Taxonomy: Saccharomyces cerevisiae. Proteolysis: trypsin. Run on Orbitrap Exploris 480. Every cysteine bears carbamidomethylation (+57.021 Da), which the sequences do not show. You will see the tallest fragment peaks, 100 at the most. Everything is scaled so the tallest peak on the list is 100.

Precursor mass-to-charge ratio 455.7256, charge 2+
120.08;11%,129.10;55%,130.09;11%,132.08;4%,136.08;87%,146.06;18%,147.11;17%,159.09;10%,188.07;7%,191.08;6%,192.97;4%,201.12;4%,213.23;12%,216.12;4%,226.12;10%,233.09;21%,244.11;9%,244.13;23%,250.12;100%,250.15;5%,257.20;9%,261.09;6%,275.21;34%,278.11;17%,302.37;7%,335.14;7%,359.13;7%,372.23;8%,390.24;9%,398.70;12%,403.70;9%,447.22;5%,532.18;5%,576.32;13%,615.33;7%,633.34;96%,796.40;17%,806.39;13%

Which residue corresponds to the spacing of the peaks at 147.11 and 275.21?
The distance between the peaks is 128.10, which fits the residue mass of lysine (K), 128.09.

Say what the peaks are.
a(2) = 250.12; y(5) = 633.34; Y immonium = 136.08; y(1)-H2O = 129.10; y(2) = 275.21; internal DK = 244.13; y(1) = 147.11; b(2) = 278.11; y(6) = 796.40; y(4) = 576.32; y(6)++ = 398.70; y(1)-NH3 = 130.09; W immonium = 159.09; y(3) = 390.24; y(2)-H2O = 257.20; y(3)-H2O = 372.23; y(5)-H2O = 615.33; internal GWD = 359.13; b(3) = 335.14; b(2)-NH3 = 261.09; parent-NH3++ = 447.22

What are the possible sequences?
1) NYGWDKK (confidence 0.99)

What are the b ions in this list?
b2 and b3.

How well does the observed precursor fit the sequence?
The computed m/z is 455.7245; the error is therefore +2.4 ppm.

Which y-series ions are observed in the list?
y1, y2, y3, y4, y5 and y6.

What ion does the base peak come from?
Ion: a(2). m/z: 250.12. Corresponds to the first 2 residues (NY), charge 1+, minus CO.